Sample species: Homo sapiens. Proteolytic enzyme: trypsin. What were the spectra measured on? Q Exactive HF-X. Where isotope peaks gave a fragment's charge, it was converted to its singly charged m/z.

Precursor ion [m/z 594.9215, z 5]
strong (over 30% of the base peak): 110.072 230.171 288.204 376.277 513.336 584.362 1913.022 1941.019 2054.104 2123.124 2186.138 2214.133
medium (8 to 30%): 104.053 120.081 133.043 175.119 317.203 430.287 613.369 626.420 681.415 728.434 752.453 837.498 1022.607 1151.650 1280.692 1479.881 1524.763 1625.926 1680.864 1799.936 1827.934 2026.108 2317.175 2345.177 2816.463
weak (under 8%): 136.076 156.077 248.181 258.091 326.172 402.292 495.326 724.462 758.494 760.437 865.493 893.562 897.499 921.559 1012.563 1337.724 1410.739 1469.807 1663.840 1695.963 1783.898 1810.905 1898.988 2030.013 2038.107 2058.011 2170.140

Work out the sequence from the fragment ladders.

The 5+ precursor ion, m/z 594.9215, has neutral mass 2969.571 Da.

Starting from water plus a proton (19.018), the y series reads from the C-terminus:
y1 376.277: +357.259 = K(+229.16)
y2 513.336: +137.059 = H
y3 626.420: +113.084 = L/I
Delta mass, final y ion to intact peptide (MH+): 2344.16 = a gap (residues unknown)

b series, N-terminal end first, starting from the mass of a proton (1.007):
b? 758.494: +757.487 = a gap (residues unknown)
b? 921.559: +163.065 = Y
b? 1022.607: +101.048 = T
b? 1151.650: +129.043 = E
b? 1280.692: +129.042 = E
b? 1524.763: +244.071 = maybe D + E, or M(+15.99) + P; order not shown
b? 1680.864: +156.101 = R
b? 1827.934: +147.070 = F
b? 1941.019: +113.085 = L/I
b? 2054.104: +113.085 = L/I
b? 2214.133: +160.029 = C(+57.02)
b? 2345.177: +131.044 = M
Beyond the last b ion, up to the whole peptide (MH+, less water): 607.39 = a gap (residues unknown)

What the steps support is [757.487 Da]YTEE[244.071 Da]RFLLC[Carbamidomethyl]MLHK[TMT6plex]; they leave the rest open. Any L could be I.

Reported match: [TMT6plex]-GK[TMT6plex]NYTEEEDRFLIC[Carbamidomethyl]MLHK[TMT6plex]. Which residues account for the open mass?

757.487: [TMT6plex]-GK[TMT6plex]N, 757.485 by calculation
244.071: ED, 244.070 by calculation
Its calculated mass is 2969.571 Da, and the precursor gives 2969.571.

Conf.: secure, 99%
Fragment ions: immonium M at 104.053, immonium H at 110.072, immonium F at 120.081, immonium C(cam) at 133.043, immonium Y at 136.076, whole tag at 230.171, y1 at 376.277, y2-18 at 495.326, y2 at 513.336, y3 at 626.420, b3 at 758.494, a4 at 893.562, b4 at 921.559, b5 at 1022.607, b6 at 1151.650, b7 at 1280.692, b9 at 1524.763, b10-17 at 1663.840, b10 at 1680.864, a11 at 1799.936, b11-17 at 1810.905, b11 at 1827.934, a12 at 1913.022, b12 at 1941.019, a13 at 2026.108, b13 at 2054.104, a14 at 2186.138, b14 at 2214.133, a15 at 2317.175, b15 at 2345.177